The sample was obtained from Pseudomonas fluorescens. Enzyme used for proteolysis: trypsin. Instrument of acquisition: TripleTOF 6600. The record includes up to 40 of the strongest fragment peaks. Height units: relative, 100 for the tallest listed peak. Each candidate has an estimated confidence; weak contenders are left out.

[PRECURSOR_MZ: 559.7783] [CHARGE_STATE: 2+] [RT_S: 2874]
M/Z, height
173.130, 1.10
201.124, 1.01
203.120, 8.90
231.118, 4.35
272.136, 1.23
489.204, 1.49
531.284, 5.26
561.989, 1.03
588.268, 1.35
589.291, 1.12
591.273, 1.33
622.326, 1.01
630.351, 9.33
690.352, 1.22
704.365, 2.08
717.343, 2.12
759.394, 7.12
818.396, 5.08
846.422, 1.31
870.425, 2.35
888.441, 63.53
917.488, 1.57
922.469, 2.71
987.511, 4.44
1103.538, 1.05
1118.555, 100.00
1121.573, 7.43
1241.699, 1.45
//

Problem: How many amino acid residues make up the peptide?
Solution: Number of residues: 9.

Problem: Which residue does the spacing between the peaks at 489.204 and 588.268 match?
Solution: Between the peaks lies a gap of 99.064, matching valine (V), for which the residue mass is 99.068.

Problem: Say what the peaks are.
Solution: 203.120 a2+; 231.118 b2+; 272.136 y2-NH3+; 489.204 b4+; 531.284 y4+; 588.268 b5+; 630.351 y5+; 759.394 y6+; 870.425 y7-H2O+; 888.441 y7+; 987.511 y8+; 1118.555 p+

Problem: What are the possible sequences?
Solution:
- MVEEVEINR, firm, 99%

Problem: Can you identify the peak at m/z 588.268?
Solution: m/z 588.268 is due to b5+, that is, the first 5 residues (MVEEV), charge 1+.

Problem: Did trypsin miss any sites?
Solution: None present.

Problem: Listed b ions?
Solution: b2, b4 and b5.